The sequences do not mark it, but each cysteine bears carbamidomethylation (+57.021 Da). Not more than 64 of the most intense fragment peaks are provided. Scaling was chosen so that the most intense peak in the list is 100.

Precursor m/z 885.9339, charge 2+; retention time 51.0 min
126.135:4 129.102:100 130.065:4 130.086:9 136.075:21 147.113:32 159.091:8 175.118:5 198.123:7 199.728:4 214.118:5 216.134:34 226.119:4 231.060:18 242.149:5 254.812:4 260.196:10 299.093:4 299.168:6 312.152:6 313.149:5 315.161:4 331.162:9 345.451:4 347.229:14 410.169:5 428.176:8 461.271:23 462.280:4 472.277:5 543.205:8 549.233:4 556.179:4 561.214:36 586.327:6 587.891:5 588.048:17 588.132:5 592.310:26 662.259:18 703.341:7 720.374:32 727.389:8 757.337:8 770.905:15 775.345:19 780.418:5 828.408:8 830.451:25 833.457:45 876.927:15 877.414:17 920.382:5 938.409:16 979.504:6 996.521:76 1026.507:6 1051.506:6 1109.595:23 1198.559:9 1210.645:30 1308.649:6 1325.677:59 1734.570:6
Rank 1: DDSKN(deam)TLYLQMNSLK, near certain
Calculated mass: 1769.8506 Da | Explained intensity: 82% | Measured neutral mass: 1769.853 Da | Stretches of unproven order: none
Marked peaks:
- y1-H2O, 129.102
- y8, 996.521
- y11, 1325.677
- y7, 833.457
- b5, 561.214
- int SK, 216.134
- y6, 720.374
- y1, 147.113
- y10, 1210.645
- y5, 592.310
- y9, 1109.595
- y4, 461.271
- imm(Y), 136.075
- b7, 775.345
- b2, 231.060
- b6, 662.259
- precursor-NH3^2, 877.414
- b8, 938.409
- precursor-H2O^2, 876.927
- y13^2, 770.905
- y3, 347.229
- y2, 260.196
- y1-NH3, 130.086
- int DSK, 331.162
- b5-H2O, 543.205
- y12^2, 727.389
- b7-H2O, 757.337
- y14^2, 828.408
- b4-H2O, 428.176
- y6-NH3, 703.341
- int SK-H2O, 198.123
- b9, 1051.506
- y8-NH3, 979.504
- y11-NH3, 1308.649
- int LQ, 242.149
- int DSK-H2O, 313.149

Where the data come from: Sample species: Homo sapiens. Recorded for this sample: material: serum antibodies; clinical group: pemphigus; extract: desmoglein affinity-purified (bound) fraction; method: LC-MS/MS, Q Exactive Plus. Cleavage enzyme: trypsin. Peptides were fragmented with HCD.